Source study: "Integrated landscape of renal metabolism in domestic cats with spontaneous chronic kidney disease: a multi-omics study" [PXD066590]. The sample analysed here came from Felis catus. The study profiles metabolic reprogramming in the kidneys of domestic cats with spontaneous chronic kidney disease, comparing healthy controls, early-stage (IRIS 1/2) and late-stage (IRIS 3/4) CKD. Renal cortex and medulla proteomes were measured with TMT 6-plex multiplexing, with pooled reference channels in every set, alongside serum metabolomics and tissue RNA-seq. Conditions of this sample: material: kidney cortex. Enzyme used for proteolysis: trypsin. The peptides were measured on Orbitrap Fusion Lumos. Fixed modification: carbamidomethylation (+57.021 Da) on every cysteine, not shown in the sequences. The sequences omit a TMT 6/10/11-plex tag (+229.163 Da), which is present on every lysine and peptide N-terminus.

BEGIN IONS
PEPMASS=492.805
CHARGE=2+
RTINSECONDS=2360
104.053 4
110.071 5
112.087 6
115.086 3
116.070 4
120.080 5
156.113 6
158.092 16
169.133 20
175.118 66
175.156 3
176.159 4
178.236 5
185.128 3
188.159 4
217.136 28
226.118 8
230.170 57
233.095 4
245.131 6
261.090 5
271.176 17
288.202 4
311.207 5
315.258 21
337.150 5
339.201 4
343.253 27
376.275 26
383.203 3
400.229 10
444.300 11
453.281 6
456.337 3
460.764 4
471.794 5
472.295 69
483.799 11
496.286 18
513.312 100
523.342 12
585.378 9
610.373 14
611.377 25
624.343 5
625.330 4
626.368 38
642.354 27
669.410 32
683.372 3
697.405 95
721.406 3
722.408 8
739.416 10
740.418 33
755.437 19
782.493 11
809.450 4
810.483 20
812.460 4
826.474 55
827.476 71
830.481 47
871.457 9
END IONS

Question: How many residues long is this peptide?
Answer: It contains 7 residues.

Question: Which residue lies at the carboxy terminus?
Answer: Arginine, symbol R.

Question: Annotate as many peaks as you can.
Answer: 175.118 [y1 +R]; 288.202 [y2 +L]; 513.312 [y5 +PGA]; 642.354 [y6 +E]; 343.253 [b1 +I]; 472.295 [b2 +E]; 626.368 [b4 +PG]; 697.405 [b5 +A]; 810.483 [b6 +L]; 158.092 [y1-17]; 271.176 [y2-17]; 496.286 [y5-17]; 624.343 [y6-18]; 625.330 [y6-17]; 315.258 [a1]; 444.300 [a2]; 669.410 [a5]; 782.493 [a6]; 483.799 [p-18^2]; 185.128 [int AL]; 226.118 [int PGA]; 339.201 [int PGAL]; 112.087 [imm(R-17)]; 230.170 [cleaved tag]

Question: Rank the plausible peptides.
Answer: IEPGALR (95%)

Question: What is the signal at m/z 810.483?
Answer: At m/z 810.483 the ion is b6, which denotes the first 6 residues (IEPGAL), charge 1+.

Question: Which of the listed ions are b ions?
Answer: b1, b2, b4, b5 and b6.

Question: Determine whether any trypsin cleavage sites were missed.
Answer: Count: 0.

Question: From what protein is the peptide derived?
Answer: Sorbitol dehydrogenase (SORD, A0ABI8A7R5), residues 93 to 99.